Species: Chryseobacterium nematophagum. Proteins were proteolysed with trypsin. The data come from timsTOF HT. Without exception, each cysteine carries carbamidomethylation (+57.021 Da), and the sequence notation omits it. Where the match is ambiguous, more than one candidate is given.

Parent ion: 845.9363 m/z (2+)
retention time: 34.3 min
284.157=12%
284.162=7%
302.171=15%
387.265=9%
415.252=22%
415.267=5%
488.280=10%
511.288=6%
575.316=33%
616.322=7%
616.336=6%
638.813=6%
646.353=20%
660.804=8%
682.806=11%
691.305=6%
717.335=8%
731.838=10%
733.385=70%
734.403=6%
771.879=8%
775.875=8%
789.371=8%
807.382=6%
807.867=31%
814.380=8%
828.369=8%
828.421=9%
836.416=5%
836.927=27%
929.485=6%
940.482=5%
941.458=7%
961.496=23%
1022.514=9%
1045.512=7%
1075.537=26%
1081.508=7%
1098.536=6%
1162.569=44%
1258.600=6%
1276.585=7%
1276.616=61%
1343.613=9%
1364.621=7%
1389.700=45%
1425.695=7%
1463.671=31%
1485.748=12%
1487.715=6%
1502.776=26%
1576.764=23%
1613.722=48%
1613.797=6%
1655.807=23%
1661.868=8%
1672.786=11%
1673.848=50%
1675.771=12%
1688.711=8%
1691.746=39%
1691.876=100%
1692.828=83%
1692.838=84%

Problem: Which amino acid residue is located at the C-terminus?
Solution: K, lysine.

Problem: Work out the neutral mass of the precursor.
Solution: 1689.858 Da, obtained as 2 × (m/z − 1.00728).

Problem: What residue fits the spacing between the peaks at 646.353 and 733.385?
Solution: Observed 87.032, residue mass 87.032, matched to serine (S).

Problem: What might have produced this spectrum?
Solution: TSIINSNDISASGNLGK (0.99)

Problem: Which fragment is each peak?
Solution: 488.280 = y5 | 575.316 = y6 | 646.353 = y7 | 733.385 = y8 | 961.496 = y10 | 1075.537 = y11 | 1162.569 = y12 | 1276.616 = y13 | 638.813 = y13 2+ | 1389.700 = y14 | 1502.776 = y15 | 302.171 = b3 | 415.252 = b4 | 616.336 = b6 | 1045.512 = b10 | 1258.600 = y13-H2O | 1485.748 = y15-NH3 | 284.162 = b3-H2O | 511.288 = b5-H2O | 828.369 = b8-NH3 | 940.482 = b9-H2O | 941.458 = b9-NH3 | 1098.536 = b11-H2O | 836.927 = precursor-H2O 2+

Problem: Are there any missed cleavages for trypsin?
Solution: No.